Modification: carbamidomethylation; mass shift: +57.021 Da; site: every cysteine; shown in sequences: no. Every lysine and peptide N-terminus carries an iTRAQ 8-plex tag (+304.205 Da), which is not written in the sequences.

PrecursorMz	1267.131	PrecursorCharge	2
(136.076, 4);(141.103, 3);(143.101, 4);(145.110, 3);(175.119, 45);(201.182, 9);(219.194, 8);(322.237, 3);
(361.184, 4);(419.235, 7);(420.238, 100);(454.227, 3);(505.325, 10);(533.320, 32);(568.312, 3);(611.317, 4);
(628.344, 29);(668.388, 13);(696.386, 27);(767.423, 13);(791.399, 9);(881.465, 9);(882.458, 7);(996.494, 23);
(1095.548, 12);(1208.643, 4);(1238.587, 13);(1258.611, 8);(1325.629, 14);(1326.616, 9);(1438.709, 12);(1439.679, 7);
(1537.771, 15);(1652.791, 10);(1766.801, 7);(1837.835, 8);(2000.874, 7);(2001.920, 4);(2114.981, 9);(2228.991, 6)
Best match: DLYANN[+0.9840]VLSGGTTMYPGIADR (98%)
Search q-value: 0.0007
Observed mass: 2532.247 Da
Residues the ladder does not order: G10-M14, P16-I18, A19-D20
Assigned peaks: y1+ 175.119; y3+ 361.184; y6+ 628.344; y7+ 791.399; y12+ 1238.587; y13+ 1325.629; y14+ 1438.709; y15+ 1537.771; y16+ 1652.791; b1+ 420.238; b2+ 533.320; b3+ 696.386; b4+ 767.423; b5+ 881.465; b6+ 996.494; b7+ 1095.548; b8+ 1208.643; y6-NH3+ 611.317; a2+ 505.325; a3+ 668.388; parent-NH3++ 1258.611; internal PGIAD 454.227; immonium Y 136.076

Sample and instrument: Cleavage enzyme: trypsin. Acquisition instrument: Q Exactive.